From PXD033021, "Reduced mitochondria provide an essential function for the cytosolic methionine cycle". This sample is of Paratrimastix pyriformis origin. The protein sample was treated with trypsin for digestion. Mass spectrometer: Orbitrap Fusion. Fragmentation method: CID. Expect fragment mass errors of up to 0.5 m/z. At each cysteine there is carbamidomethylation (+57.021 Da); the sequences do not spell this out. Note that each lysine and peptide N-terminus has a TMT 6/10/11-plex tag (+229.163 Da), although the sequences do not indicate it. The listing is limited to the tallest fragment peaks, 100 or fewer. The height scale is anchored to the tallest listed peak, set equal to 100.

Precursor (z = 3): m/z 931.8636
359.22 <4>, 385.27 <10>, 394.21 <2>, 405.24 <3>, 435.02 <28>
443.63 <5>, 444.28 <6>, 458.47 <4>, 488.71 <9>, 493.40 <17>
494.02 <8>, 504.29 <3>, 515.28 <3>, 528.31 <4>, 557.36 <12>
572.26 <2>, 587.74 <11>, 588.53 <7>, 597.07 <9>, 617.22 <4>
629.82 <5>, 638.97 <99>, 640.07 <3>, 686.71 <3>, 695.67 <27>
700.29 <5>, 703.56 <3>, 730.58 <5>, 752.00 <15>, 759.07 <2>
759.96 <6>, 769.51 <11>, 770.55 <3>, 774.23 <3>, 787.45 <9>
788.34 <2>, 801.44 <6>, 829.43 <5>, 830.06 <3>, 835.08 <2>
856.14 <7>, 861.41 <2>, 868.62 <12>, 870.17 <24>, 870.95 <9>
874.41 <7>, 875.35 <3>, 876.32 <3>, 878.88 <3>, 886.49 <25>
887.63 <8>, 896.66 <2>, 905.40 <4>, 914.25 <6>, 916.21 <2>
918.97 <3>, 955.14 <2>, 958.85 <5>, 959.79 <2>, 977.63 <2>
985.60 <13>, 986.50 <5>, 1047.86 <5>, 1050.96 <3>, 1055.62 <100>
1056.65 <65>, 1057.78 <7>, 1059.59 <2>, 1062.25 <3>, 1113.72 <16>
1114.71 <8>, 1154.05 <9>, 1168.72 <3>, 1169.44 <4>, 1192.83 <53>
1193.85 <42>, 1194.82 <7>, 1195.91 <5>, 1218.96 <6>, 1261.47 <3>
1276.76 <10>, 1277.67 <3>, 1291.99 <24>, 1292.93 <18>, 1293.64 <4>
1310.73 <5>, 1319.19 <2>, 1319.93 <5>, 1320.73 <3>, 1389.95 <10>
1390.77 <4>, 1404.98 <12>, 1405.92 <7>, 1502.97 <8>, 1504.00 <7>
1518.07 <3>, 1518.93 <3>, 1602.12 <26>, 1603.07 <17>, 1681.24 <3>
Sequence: EVGGQSVVQYLLVHPEVIETLVR
Conf.: very strong, 99%
Also possible: none
Mods: only the fixed ones | Molecular formula: C124[13C]4H210N31[15N]O37 | Precursor mass error: +1.8 ppm | Backbone bonds with an ion: 16 of 22 | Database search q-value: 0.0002 | Protein's organism: Paratrimastix pyriformis | Observed mass: 2792.569 Da | Order not fixed by the main ion series: G4-Q5, E16-V17, I18-E19, T20-R23
Matched peaks:
y4+: 488.71
y6+: 730.58
y8+: 958.85
y9+: 1055.62
y10+: 1192.83
y10++: 597.07
y11+: 1291.99
y12+: 1404.98
y13+: 1518.07
y14+: 1681.24
y18++: 1047.86
b1+: 359.22
b2+: 458.47
b3+: 515.28
b6+: 787.45
b7+: 886.49
b8+: 985.60
b8++: 493.40
b9+: 1113.72
b10+: 1276.76
b10++: 638.97
b11+: 1389.95
b11++: 695.67
b12+: 1502.97
b12++: 752.00
b13+: 1602.12
b14++: 870.17
b19++: 1154.05
b6-H2O+: 769.51
b7-H2O+: 868.62
b6+ isotope: 788.34
b7+ isotope: 887.63
y8+ isotope: 959.79
b8+ isotope: 986.50
y9+ isotope: 1056.65
b9+ isotope: 1114.71
y10+ isotope: 1193.85
b10+ isotope: 1277.67
y11+ isotope: 1292.93
b11+ isotope: 1390.77
y12+ isotope: 1405.92
b12+ isotope: 1504.00
y13+ isotope: 1518.93
b13+ isotope: 1603.07